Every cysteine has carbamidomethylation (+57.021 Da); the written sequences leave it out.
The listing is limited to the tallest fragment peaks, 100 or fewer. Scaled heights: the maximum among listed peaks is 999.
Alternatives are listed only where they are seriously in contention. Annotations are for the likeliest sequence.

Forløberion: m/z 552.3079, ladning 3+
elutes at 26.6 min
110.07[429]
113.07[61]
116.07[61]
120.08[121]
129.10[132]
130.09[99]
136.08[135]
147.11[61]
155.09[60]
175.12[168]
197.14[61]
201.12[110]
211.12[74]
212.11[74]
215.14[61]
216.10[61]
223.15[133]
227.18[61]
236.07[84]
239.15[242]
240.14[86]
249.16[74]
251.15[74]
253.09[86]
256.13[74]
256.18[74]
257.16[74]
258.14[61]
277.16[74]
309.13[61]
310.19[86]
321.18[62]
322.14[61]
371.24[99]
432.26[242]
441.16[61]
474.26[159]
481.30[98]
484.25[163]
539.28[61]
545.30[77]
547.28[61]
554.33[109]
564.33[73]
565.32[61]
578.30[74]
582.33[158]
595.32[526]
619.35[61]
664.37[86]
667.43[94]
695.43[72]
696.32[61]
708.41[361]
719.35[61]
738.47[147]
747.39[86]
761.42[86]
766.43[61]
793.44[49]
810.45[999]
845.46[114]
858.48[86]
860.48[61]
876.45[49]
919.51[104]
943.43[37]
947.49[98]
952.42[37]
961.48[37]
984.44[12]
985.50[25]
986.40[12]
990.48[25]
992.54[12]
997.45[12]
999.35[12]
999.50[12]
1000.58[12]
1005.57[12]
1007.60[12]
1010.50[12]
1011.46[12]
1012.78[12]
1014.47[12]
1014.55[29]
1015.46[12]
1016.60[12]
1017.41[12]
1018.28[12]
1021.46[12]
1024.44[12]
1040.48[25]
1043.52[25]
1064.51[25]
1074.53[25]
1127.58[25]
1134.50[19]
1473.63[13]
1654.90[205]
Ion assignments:
175.12: y1
432.26: y4
595.32: y5
708.41: y6
845.46: y7
256.18: b2
582.33: b6
810.45: b8
947.49: b9
474.26: b9++
257.16: y2-NH3
578.30: y5-NH3
239.15: b2-NH3
120.08: b2-NH3++
310.19: b3-NH3
564.33: b6-H2O
919.51: a9
1654.90: precursor
201.12: TV internal
215.14: TL internal
256.13: PGT internal
322.14: YGT internal
110.07: H immonium
136.08: Y immonium
Leading candidate: VRAPGTLDHLYGTVR (almost certain, 99%)
Modified residues: none; Chemical formula: C73H119N23O21; Theoretical neutral mass: 1653.8951 Da; Precursor mass error: +4.1 ppm; Explained intensity: 54%; Backbone bonds with an ion: 7 of 14; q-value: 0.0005; Protein: Prominin 2 (PROM2, G1SMB9); Measured neutral mass: 1653.902 Da; Stretches of unproven order: V1-R2, A3-T6, L7-D8, G12-V14

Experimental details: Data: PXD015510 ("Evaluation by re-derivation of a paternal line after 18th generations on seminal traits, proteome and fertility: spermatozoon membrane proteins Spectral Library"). The specimen is from Oryctolagus cuniculus cuniculus. Conditions of this sample: strain: paternal line R; material: spermatozoa. The sample was digested using trypsin. What were the spectra measured on? TripleTOF 5600.